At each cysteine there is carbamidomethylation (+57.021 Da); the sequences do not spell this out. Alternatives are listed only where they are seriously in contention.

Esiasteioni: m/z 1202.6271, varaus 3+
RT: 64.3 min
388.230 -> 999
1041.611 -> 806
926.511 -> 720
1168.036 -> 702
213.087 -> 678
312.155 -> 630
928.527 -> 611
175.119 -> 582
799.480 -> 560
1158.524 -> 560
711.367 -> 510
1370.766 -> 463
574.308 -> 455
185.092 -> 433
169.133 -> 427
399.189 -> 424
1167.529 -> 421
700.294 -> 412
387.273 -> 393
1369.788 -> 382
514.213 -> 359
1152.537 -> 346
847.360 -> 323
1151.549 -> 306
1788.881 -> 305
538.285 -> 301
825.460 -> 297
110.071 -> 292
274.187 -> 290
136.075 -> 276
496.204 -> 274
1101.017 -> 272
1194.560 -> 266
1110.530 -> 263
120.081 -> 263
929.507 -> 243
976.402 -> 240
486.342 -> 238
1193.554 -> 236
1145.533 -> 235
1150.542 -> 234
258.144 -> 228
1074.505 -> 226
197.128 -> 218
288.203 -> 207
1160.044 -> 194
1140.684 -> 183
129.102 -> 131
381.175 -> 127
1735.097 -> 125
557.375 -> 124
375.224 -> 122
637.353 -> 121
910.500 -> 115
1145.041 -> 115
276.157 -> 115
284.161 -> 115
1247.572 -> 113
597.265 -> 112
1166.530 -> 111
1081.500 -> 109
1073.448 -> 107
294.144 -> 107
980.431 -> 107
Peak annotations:
| m/z | ion |
|---|---|
| 110.071 | immonium H |
| 120.081 | immonium F |
| 175.119 | y1 |
| 258.144 | int(LGS) |
| 288.203 | y2 |
| 387.273 | y3 |
| 486.342 | y4 |
| 557.375 | y5 |
| 799.480 | y8 |
| 825.460 | b8 |
| 926.511 | b9 |
| 928.527 | y9 |
| 1041.611 | y10 |
| 1110.530 | b20-NH3++ |
| 1140.684 | y11 |
| 1369.788 | y13 |
Peptide call: HLGSLGFLTPFSFENFQSQVTQVIEGNAAVVLR
Reliability: probable
Calculated mass: 3604.8678 Da | Matched intensity: 30% | Bonds covered: 12 of 32 | Measured neutral mass: 3604.859 Da | Order not fixed by the main ion series: H1-L8, P10-V20, T21-Q22, G26-A28

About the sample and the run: Material from Homo sapiens was analysed. Dissociation method: HCD.